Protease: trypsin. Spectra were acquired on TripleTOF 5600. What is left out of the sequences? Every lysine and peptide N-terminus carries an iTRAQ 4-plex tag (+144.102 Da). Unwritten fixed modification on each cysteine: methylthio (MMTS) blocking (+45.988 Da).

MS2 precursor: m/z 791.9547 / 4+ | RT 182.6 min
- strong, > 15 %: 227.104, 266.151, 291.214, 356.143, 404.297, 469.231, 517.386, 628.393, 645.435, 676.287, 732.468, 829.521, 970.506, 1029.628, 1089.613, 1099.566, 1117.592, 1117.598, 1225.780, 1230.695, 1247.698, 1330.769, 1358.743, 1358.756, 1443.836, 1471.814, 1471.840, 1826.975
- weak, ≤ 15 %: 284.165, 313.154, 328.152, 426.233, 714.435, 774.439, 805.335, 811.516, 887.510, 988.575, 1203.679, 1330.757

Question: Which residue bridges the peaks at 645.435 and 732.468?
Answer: They sit 87.033 apart, and that matches serine (S) (residue mass 87.032).

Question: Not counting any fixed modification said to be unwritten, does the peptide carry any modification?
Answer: No, there is none to report.

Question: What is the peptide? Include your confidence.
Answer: RQPFTLTELQLPEELPVSLPSQLLK
How sure: 0.99
Not ruled out: none found

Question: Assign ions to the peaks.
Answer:
- 291.21: y1 +K
- 404.30: y2 +L
- 517.39: y3 +L
- 645.44: y4 +Q
- 732.47: y5 +S
- 829.52: y6 +P
- 1029.63: y8 +SL
- 1225.78: y10 +PV
- 774.44: b5
- 887.51: b6 +L
- 988.58: b7 +T
- 1117.60: b8 +E
- 1230.70: b9 +L
- 1358.76: b10 +Q
- 1471.84: b11 +L
- 1826.98: b14 +PEE
- 811.52: y6-H2O
- 1089.61: a8
- 1330.76: a10
- 1443.84: a11
- 227.10: internal PE
- 356.14: internal PEE
- 426.23: internal LPSQ
- 469.23: internal LPEE

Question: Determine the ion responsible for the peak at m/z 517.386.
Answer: The peak at m/z 517.386 comes from y3, that is, the last 3 residues (LLK), charge 1+.